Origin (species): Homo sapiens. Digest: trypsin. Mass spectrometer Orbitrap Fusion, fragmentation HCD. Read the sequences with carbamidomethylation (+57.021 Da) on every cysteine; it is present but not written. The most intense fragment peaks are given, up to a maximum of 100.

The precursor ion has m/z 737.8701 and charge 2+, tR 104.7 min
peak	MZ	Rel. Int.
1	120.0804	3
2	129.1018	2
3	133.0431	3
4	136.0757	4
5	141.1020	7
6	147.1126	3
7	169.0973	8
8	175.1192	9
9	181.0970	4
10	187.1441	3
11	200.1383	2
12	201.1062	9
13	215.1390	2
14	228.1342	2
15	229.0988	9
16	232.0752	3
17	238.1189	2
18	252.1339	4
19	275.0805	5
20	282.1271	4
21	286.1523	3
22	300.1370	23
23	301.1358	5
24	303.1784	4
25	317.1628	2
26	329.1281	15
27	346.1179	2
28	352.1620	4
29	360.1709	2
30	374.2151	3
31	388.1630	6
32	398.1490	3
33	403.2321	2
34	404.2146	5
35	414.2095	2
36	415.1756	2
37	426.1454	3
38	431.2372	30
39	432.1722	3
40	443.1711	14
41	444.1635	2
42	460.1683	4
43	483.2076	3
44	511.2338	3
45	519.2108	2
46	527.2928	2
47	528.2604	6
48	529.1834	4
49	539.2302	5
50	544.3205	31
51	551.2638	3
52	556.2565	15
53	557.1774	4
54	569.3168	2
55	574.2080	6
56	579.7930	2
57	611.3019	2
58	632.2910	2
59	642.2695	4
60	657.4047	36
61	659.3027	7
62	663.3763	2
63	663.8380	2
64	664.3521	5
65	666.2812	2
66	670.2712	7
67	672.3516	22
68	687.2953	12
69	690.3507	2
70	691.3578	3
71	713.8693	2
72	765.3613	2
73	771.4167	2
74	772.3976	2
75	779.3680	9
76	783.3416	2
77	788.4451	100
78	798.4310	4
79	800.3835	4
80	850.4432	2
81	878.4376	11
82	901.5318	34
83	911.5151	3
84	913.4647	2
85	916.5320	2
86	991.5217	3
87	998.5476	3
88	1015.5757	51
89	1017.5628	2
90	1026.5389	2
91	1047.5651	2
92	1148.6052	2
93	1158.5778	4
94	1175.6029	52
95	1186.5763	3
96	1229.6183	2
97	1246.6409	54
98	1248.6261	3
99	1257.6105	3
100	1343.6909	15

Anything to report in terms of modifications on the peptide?
Nope.

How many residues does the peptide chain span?
A total of 13 residues.

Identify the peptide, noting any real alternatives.
  MPACNIMLLGAQR - very strong

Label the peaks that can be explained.
imm(C(cam)) = 133.0431, internal PA-CO = 141.1020, internal PA = 169.0973, y_1 = 175.1192, internal NI-CO = 200.1383, a_2 = 201.1062, internal NI = 228.1342, b_2 = 229.0988, internal AC = 232.0752, internal CN = 275.0805, b_3-H2O = 282.1271, y_2-NH3 = 286.1523, b_3 = 300.1370, y_2 = 303.1784, internal PAC = 329.1281, internal ACN = 346.1179, y_3 = 374.2151, internal CNI = 388.1630, y_4-NH3 = 414.2095, y_4 = 431.2372, a_4 = 432.1722, internal PACN = 443.1711, b_4 = 460.1683, y_5-NH3 = 527.2928, y_5 = 544.3205, internal PACNI = 556.2565, b_5 = 574.2080, y_10-NH3^2+ = 579.7930, y_6 = 657.4047, a_6 = 659.3027, y_12-NH3^2+ = 663.8380, b_6-NH3 = 670.2712, y_12^2+ = 672.3516, b_6 = 687.2953, y_7-NH3 = 771.4167, y_7 = 788.4451, y_8 = 901.5318, y_9-NH3 = 998.5476, y_9 = 1015.5757, y_10-NH3 = 1158.5778, y_10 = 1175.6029, y_11-NH3 = 1229.6183, y_11 = 1246.6409, y_12 = 1343.6909
Probable second peptide in the scan: LGEHNIDVLEGNEQFINAAK, charge 3, m/z 737.71; its peaks: y_1 = 147.1126, y_4 = 403.2321, b_7 = 779.3680, b_8 = 878.4376, b_9 = 991.5217